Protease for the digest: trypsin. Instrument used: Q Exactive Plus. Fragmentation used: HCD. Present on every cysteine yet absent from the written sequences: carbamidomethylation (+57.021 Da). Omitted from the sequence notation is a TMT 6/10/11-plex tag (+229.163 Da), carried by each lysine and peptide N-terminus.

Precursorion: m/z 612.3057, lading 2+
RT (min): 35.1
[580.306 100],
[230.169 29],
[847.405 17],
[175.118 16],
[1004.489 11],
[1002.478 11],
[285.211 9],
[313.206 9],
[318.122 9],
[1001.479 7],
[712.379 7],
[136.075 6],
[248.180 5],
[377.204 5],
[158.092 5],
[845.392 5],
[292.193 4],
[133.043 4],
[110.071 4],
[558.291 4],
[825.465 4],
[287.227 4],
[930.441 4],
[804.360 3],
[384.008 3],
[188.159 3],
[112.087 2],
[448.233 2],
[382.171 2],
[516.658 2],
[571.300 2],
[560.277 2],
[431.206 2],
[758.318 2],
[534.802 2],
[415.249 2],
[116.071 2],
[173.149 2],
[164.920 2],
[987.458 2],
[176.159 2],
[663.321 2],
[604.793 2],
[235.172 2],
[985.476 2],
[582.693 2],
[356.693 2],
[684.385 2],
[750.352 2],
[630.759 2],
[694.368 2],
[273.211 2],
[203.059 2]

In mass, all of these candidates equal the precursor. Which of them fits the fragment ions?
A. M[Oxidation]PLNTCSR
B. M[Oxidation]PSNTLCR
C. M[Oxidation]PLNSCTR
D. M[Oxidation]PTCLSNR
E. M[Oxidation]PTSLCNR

Pick B, M[Oxidation]PSNTLCR. Match counts for b and y ions: 4 for A, 6 for B, 4 for C, 4 for D and 4 for E.

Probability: 99%
Assigned peaks: 175.118 = y1; 448.233 = y3; 663.321 = y5; 750.352 = y6; 847.405 = y7; 377.204 = b1; 158.092 = y1-NH3; 318.122 = y2-NH3; 431.206 = y3-NH3; 712.379 = b5-CH4SO; 825.465 = b6-CH4SO; 580.306 = p-CH4SO 2+; 112.087 = imm R-NH3; 133.043 = imm C(cam); 230.169 = cleaved tag